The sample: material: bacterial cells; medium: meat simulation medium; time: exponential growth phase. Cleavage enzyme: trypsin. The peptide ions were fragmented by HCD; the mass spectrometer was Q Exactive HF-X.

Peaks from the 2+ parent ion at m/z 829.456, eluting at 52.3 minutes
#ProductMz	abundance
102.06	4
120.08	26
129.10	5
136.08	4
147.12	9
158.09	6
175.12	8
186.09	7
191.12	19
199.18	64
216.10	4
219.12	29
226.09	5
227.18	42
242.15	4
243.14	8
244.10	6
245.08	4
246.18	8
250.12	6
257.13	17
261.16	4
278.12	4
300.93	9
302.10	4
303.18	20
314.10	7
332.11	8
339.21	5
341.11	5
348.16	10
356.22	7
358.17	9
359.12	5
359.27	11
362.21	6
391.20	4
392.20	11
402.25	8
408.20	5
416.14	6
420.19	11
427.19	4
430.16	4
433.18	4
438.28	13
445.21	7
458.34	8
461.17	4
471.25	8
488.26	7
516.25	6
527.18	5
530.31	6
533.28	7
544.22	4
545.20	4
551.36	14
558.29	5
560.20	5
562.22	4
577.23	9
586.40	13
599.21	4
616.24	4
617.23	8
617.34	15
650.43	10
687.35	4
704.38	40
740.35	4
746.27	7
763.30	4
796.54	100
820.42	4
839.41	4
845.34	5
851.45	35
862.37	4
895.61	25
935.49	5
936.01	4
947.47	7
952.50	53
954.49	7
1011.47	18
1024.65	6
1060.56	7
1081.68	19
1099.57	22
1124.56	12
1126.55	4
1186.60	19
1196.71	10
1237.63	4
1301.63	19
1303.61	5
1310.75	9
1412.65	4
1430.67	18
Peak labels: 147.12 (y1 +K), 246.18 (y2 +V), 359.27 (y3 +I), 458.34 (y4 +V), 586.40 (y6 +GA), 796.54 (y8 +PI), 895.61 (y9 +V), 1024.65 (y10 +E), 1081.68 (y11 +G), 1196.71 (y12 +D), 1310.75 (y13 +N), 219.12 (b2 +FA), 348.16 (b3 +E), 577.23 (b5 +ND), 763.30 (b7 +GE), 862.37 (b8 +V), 129.10 (y1-H2O), 560.20 (b5-NH3), 616.24 (b6-H2O), 617.23 (b6-NH3), 746.27 (b7-NH3), 845.34 (b8-NH3), 191.12 (a2), 242.15 (int IGA), 302.10 (int DGE), 339.21 (int PIGA), 341.11 (int END-H2O), 359.12 (int END), 416.14 (int ENDG), 430.16 (int AEND), 438.28 (int PIGAV), 551.36 (int PIGAVI), 102.06 (imm(E)), 120.08 (imm(F))
Assignment: FAENDGEVPIGAVIVK
Reliability: very strong
Mods: none
Calculated mass: 1656.8723 Da
Organism: Leuconostoc gasicomitatum
Stretches of unproven order: F1-A2, P9-I10, G11-A12
Likely co-fragmented peptide: LLEDSFTFSSQVGAR [z=2] - 175.12 (y1), 227.18 (b2), 303.18 (y3), 356.22 (b3), 402.25 (y4), 471.25 (b4), 530.31 (y5), 558.29 (b5), 617.34 (y6), 704.38 (y7), 851.45 (y8), 952.50 (y9), 1099.57 (y10), 1186.60 (y11), 1301.63 (y12), 1430.67 (y13)